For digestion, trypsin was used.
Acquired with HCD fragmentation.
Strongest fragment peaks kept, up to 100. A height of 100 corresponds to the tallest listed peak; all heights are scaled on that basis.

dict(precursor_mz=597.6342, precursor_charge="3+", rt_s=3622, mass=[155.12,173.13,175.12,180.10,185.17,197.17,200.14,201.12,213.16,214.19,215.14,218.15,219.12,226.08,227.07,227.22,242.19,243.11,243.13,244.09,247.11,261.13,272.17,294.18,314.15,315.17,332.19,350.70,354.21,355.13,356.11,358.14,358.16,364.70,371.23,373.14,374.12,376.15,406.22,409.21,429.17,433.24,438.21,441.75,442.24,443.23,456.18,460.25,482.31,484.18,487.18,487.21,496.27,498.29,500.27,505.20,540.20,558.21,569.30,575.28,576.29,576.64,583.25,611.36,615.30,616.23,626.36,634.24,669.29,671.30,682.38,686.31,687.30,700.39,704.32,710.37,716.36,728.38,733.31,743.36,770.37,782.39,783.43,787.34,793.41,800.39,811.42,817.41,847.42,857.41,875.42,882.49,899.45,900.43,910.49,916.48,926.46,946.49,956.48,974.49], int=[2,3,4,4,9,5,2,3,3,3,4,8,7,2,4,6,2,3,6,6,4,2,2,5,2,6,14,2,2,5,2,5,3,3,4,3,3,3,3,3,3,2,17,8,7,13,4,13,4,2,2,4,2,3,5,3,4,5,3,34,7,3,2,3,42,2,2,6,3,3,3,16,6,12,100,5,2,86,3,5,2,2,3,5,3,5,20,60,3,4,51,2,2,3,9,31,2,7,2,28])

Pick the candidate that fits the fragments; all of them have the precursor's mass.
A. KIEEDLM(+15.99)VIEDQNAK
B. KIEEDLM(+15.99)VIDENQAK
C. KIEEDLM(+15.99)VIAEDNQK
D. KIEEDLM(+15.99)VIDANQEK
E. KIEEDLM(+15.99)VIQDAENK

A, i.e. KIEEDLM(+15.99)VIEDQNAK.

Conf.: confident
Peak identities: y2 (218.15) | y3 (332.19) | y4 (460.25) | y5 (575.28) | y6 (704.32) | y7 (817.41) | y7^2 (409.21) | y8 (916.48) | b2 (242.19) | b3 (371.23) | b4 (500.27) | b5 (615.30) | b6 (728.38) | b6^2 (364.70) | b7 (875.42) | b7^2 (438.21) | b8 (974.49) | y2-H2O (200.14) | y2-NH3 (201.12) | y3-NH3 (315.17) | y4-H2O (442.24) | y4-NH3 (443.23) | y6-H2O (686.31) | y6-NH3 (687.30) | y8-NH3 (899.45) | b7-CH4SO (811.42) | b7-H2O (857.41) | b8-CH4SO (910.49) | b8-H2O (956.48) | a2 (214.19) | a6 (700.39) | a8 (946.49) | int VI-CO (185.17) | int VI (213.16) | int IE-CO (215.14) | int M(+15.99)V-CO (219.12) | int QN (243.11) | int IE (243.13) | int DQ (244.09) | int M(+15.99)V (247.11) | int LM(+15.99) (261.13) | int QNA (314.15) | int EDQ-H2O (355.13) | int EED-H2O (356.11) | int DQN (358.14) | int EDL (358.16) | int EDQ (373.14) | int EED (374.12) | int DLM(+15.99) (376.15) | int DQNA (429.17) | int EDQN (487.18) | int IEED (487.21) | int EDLM(+15.99) (505.20)